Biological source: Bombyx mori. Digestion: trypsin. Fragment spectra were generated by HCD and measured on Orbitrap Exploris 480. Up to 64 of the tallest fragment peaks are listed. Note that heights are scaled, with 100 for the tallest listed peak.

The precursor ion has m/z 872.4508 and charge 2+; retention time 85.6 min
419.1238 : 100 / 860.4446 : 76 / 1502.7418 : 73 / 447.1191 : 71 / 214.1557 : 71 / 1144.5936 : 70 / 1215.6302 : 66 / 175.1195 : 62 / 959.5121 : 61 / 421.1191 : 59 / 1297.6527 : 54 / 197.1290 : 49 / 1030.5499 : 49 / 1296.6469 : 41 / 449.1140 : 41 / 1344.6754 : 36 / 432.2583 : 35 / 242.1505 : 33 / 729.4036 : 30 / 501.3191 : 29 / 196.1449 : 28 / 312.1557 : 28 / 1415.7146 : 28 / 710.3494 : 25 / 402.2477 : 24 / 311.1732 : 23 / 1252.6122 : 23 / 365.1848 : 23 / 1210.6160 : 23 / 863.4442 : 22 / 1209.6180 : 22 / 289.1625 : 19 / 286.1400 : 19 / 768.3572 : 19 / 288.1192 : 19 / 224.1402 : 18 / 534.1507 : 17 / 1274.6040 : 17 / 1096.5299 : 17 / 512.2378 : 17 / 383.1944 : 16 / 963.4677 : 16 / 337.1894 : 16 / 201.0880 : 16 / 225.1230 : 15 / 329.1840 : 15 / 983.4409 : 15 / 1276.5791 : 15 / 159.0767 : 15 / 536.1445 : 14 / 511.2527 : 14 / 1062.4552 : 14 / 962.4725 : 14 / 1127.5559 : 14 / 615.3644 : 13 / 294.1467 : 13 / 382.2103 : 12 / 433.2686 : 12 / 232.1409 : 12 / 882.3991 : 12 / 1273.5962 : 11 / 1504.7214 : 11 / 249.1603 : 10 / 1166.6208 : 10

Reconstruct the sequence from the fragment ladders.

The precursor appears at m/z 872.4508 with charge 2+; its neutral mass is 1742.887 Da.

Beginning at water plus a proton (19.018), read the y ions from the C-terminus:
y1 175.1195: +156.1017 = R
y2 289.1625: +114.0430 = N
y3 402.2477: +113.0852 = L/I
y4 501.3191: +99.0714 = V
y5 615.3644: +114.0453 = N
y6 729.4036: +114.0392 = N
y7 860.4446: +131.0410 = M
y8 959.5121: +99.0675 = V
y9 1030.5499: +71.0378 = A
y10 1144.5936: +114.0437 = N
y11 1215.6302: +71.0366 = A
y12 1344.6754: +129.0452 = E
y13 1415.7146: +71.0392 = A
y14 1502.7418: +87.0272 = S
Mass difference, last y ion to MH+: 241.15 = a gap that could be L/I + Q

b series | from N-terminus | start H+ (1.007):
b2 242.1505: +241.1432 = a gap that could be L/I + Q
b3 329.1840: +87.0335 = S

These singly charged ions give only part of the sequence: <241.1432>SAEANAVMNNVLNR. Read L as L or I.

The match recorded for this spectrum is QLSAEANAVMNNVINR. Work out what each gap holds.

241.1432 = QL (calculated 241.143)
Its calculated mass is 1742.873 Da, and the precursor gives 1742.887.

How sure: 0.90
Peaks accounted for: 175.1195 [y1+], 289.1625 [y2+], 402.2477 [y3+], 501.3191 [y4+], 615.3644 [y5+], 729.4036 [y6+], 860.4446 [y7+], 959.5121 [y8+], 1030.5499 [y9+], 1144.5936 [y10+], 1215.6302 [y11+], 1344.6754 [y12+], 1415.7146 [y13+], 1502.7418 [y14+], 242.1505 [b2+], 329.1840 [b3+], 224.1402 [b2-H2O+], 225.1230 [b2-NH3+], 311.1732 [b3-H2O+], 312.1557 [b3-NH3+], 382.2103 [b4-H2O+], 383.1944 [b4-NH3+], 511.2527 [b5-H2O+], 512.2378 [b5-NH3+], 768.3572 [b8-NH3+], 214.1557 [a2+], 863.4442 [prec-H2O++], 159.0767 [int SA], 201.0880 [int AE], 288.1192 [int SAE]